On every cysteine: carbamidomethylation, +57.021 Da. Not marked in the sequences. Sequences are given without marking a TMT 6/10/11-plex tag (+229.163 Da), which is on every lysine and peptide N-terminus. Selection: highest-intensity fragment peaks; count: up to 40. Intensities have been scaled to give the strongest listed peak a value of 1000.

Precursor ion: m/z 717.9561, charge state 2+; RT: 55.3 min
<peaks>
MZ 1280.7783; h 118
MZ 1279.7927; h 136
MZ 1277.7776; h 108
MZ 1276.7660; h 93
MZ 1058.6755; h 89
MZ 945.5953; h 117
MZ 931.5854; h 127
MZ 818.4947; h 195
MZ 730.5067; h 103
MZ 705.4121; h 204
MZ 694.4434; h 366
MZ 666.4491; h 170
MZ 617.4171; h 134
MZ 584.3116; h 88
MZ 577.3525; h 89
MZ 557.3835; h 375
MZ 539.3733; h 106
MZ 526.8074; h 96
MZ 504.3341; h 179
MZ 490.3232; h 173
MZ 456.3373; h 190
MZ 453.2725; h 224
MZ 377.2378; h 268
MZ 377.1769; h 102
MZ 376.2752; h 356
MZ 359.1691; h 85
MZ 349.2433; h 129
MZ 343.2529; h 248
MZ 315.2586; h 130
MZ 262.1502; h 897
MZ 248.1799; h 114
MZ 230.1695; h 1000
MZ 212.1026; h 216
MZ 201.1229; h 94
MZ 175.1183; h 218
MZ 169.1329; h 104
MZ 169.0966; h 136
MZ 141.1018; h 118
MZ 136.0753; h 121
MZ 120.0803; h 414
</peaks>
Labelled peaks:
  376.28 y1 +K
  504.33 y2 +Q
  617.42 y3 +I
  730.51 y4 +L
  945.60 y6 +SQ
  1058.68 y7 +L
  377.24 b1 +F
  490.32 b2 +L
  577.35 b3 +S
  705.41 b4 +Q
  818.49 b5 +L
  931.59 b6 +I
  349.24 a1
  120.08 F immonium
  230.17 cleaved tag
Assignment: FLSQLIQK, 0.99
Modifications: only the fixed ones | Molecular formula: C62[13C]8H117N13[15N]2O16 | Theoretical neutral mass: 1433.9012 Da | Precursor mass error: -2.5 ppm | Matched intensity: 43% | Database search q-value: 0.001 | Source protein: RNA helicase aquarius (AQR, O60306) | Order not fixed by the main ion series: none

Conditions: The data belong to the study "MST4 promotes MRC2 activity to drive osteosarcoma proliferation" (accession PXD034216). This sample is of Homo sapiens origin. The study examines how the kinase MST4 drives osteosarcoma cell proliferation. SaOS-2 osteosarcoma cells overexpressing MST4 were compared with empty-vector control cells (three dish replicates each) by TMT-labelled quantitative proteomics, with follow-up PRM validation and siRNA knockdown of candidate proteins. Recorded for this sample: strain: SaOS-2; material: osteosarcoma cells; tmt mix: MST4 overexpression and empty vector control, three replicates each. Cleaved with trypsin. Run on Orbitrap Fusion, fragmented with HCD.